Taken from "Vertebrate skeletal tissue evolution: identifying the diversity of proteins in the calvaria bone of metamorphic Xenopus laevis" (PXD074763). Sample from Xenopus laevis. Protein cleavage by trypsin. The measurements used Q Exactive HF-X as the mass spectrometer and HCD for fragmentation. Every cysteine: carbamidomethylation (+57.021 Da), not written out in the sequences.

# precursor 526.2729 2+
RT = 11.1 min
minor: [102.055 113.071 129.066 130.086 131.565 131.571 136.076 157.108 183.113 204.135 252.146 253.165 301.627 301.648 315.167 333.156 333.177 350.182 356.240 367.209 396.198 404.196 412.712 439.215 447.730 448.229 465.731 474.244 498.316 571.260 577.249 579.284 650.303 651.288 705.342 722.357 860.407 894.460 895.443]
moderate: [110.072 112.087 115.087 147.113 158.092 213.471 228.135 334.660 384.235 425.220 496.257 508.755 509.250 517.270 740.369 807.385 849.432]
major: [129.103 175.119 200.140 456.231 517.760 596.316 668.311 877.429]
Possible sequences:
1) NLRPDGSHR 99%
Formula: C42H70N18O14; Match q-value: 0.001; Organism: Xenopus laevis; Specificity: one end was not made by the enzyme
Annotation:
- immonium H, 110.072
- immonium R-NH3, 112.087
- y1-H2O, 157.108
- y1-NH3, 158.092
- y1, 175.119
- a2, 200.140
- b2, 228.135
- y6²⁺, 334.660
- a3, 356.240
- b3-NH3, 367.209
- b3, 384.235
- y7-NH3²⁺, 404.196
- y7²⁺, 412.712
- b8²⁺, 439.215
- y4, 456.231
- precursor-H2O²⁺, 517.270
- precursor-NH3²⁺, 517.760
- y5, 571.260
- b5-NH3, 579.284
- b5, 596.316
- y6-H2O, 650.303
- y6-NH3, 651.288
- y6, 668.311
- b7-H2O, 722.357
- b7, 740.369
- y7-NH3, 807.385
- a8, 849.432
- b8-NH3, 860.407
- b8, 877.429